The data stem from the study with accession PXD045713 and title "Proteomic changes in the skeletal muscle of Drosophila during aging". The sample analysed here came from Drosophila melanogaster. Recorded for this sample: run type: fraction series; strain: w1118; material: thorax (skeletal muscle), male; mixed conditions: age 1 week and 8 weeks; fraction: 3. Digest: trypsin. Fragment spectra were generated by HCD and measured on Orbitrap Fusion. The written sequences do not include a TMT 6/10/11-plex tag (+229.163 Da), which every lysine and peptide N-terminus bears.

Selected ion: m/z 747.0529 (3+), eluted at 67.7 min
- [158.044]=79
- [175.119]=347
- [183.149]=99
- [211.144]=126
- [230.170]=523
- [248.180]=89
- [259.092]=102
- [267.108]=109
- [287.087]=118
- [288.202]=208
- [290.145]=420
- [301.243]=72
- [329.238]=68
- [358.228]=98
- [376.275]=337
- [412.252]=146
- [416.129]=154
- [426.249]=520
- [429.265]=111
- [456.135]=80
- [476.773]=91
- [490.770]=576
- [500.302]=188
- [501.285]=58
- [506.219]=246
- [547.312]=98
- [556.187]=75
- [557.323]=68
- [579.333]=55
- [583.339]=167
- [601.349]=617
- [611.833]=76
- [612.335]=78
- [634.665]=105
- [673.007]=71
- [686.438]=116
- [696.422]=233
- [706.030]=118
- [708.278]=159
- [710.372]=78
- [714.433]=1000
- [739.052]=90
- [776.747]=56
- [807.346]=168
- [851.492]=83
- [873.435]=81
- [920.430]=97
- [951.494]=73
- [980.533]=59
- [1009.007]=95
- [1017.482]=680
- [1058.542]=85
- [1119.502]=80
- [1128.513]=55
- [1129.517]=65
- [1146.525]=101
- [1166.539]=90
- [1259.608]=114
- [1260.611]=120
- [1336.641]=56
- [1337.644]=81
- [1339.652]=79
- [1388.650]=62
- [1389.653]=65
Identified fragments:
175.12 → y1+
290.15 → y2+
506.22 → y4+
708.28 → y6+
807.35 → y7+
920.43 → y8+
1017.48 → y9+
1146.53 → y10+
1259.61 → y11+
1388.65 → y12+
358.23 → b1+
429.27 → b2+
500.30 → b3+
601.35 → b4+
714.43 → b5+
851.49 → b6+
426.25 → b6++
980.53 → b7+
490.77 → b7++
547.31 → b8++
611.83 → b9++
1128.51 → y10-H2O+
583.34 → b4-H2O+
696.42 → b5-H2O+
686.44 → a5+
183.15 → internal PL-CO
211.14 → internal PL
267.11 → internal HE
230.17 → intact tag
612.34 → b9++ 13C
1129.52 → y10-H2O+ 13C
1260.61 → y11+ 13C
1389.65 → y12+ 13C
Matches:
1. QAATLHELEPLVSDTDDR | 99%
Elemental formula: C92[13C]4H156N25[15N]O35 | Calculated monoisotopic mass: 2238.1331 Da | Matched intensity: 71% | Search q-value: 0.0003 | Order taken from the database: S13-D14, T15-D16